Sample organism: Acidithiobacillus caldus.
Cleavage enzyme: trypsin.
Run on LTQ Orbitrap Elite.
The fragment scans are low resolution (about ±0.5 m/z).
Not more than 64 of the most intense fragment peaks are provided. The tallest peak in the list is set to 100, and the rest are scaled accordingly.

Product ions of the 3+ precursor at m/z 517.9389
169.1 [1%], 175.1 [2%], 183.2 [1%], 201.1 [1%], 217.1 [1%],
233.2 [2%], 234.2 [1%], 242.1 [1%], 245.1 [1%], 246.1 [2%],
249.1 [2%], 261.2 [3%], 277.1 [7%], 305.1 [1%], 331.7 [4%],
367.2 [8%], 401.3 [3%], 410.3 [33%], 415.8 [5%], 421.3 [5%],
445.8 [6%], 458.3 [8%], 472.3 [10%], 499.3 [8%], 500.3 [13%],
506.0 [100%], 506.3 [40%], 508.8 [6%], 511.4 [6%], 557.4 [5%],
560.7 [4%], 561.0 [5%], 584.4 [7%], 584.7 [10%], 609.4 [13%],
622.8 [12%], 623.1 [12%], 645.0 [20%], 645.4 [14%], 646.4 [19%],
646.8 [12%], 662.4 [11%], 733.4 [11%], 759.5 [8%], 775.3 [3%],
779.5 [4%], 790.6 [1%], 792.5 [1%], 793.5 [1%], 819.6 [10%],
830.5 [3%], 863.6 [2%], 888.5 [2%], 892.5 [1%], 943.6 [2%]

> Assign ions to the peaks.
175.1 -> y1 +R, 421.3 -> y3 +FV, 609.4 -> y5 +ST, 819.6 -> y7 +PI, 410.3 -> y7²⁺, 445.8 -> y8²⁺ +A, 662.4 -> b6, 733.4 -> b7 +A, 367.2 -> b7²⁺, 830.5 -> b8 +P, 415.8 -> b8²⁺, 943.6 -> b9 +I, 472.3 -> b9²⁺, 557.4 -> b11-H2O²⁺, 506.3 -> a5, 645.4 -> b6-NH3 or y12-H2O²⁺

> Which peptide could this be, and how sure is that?
LMGTMQAPISTFVR (near certain, 99%)

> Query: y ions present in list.
y1, y3, y5, y7 and y8.